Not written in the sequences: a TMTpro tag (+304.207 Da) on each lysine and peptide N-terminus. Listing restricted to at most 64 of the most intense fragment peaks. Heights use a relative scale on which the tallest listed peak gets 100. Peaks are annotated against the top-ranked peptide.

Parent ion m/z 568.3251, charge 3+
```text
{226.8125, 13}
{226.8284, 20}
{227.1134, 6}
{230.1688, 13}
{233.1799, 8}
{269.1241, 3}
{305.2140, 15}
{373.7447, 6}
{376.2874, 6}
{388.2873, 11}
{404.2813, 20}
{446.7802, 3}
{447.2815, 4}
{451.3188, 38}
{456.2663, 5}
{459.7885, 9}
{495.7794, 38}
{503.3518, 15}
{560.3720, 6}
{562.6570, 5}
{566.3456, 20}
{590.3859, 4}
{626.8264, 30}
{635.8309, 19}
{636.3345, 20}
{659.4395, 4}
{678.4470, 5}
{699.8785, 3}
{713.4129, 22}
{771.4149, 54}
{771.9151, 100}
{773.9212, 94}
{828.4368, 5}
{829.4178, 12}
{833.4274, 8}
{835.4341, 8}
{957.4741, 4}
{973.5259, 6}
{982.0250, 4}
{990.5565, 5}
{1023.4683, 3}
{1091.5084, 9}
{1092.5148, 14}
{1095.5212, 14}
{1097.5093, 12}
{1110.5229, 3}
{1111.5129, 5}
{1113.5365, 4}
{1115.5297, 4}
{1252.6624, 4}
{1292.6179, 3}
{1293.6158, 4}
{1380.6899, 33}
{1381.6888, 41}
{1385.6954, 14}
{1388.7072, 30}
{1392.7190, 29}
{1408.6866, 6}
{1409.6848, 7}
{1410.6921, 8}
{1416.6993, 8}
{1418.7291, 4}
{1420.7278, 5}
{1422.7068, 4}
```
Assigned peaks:
ion	m/z
y1	451.3188
b6++	495.7794
b8++	626.8264
y3	713.4129
y2	566.3456
b1	404.2813
b2	503.3518
whole tag	305.2140
b6-NH3	973.5259
a1	376.2874
b4++	373.7447
y4	828.4368
b6	990.5565
y5	957.4741
b3	590.3859
Candidate: VVSREDFDK
Confidence in the match: 99%
Mods: only the fixed ones | Calculated monoisotopic mass: 1701.9547 Da | Precursor mass error: -0.7 ppm | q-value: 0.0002 | Protein match: Cytochrome c oxidase subunit 2 (ctaC, Q6MR15) | Protein's organism: Bdellovibrio bacteriovorus | Neutral mass: 1701.953 Da | Order not fixed by the main ion series: none

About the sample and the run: Sample: Bdellovibrio bacteriovorus HD100. Recorded for this sample: strain: HD100 and K-12 MG1655; material: cell pellet; genotype: wild type; medium: Ca/HEPES buffer. For digestion, trypsin was used. MS used: Orbitrap Fusion Lumos.